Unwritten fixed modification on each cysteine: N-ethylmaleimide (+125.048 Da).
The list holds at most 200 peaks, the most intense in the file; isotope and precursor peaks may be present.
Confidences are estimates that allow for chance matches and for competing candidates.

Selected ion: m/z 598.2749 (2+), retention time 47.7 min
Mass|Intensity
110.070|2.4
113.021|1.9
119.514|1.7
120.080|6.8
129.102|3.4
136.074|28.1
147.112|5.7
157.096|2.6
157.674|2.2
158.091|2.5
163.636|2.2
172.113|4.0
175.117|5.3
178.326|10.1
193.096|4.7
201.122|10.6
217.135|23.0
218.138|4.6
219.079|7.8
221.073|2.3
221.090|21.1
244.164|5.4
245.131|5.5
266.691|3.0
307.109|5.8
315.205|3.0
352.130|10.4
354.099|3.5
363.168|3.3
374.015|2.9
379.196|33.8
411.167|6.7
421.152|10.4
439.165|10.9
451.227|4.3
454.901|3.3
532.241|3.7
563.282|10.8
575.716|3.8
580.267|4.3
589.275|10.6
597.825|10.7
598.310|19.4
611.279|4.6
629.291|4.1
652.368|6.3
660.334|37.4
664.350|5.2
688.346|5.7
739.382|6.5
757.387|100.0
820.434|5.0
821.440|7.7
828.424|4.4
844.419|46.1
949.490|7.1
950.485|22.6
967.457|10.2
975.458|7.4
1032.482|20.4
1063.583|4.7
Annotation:
| m/z | ion |
|---|---|
| 757.387 | y7 |
| 844.419 | y8 |
| 660.334 | y6 |
| 379.196 | y7^2+ |
| 136.074 | imm. Y |
| 221.090 | b2 |
| 1032.482 | y10 |
| 439.165 | b4 |
| 563.282 | y5 |
| 589.275 | precursor-18^2+ |
| 352.130 | b3 |
| 421.152 | b4-18 |
| 219.079 | internal-MS |
| 975.458 | y9 |
| 120.080 | imm. F |
| 411.167 | a4 |
| 739.382 | y7-18 |
| 147.112 | y1 |
| 193.096 | a2 |
| 611.279 | internal-PPPGFD |
| 129.102 | y1-18 |
Peptide: YGMSPPPGFDK, 0.99
Elemental formula: C55H78N12O16S
Monoisotopic mass: 1194.5379 Da
Precursor mass error: -2.3 ppm
Backbone bonds with an ion: 7 of 10
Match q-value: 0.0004
Observed mass: 1194.535 Da

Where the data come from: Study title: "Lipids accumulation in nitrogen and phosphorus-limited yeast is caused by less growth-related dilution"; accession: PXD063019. Species in the dataset: Yarrowia lipolytica and Rhodotorula toruloides. Recorded for this sample: strain: IFO0880; material: cells; method: label-free data-dependent acquisition, Orbitrap Fusion Lumos. Protease used: trypsin. The method of fragmentation was HCD.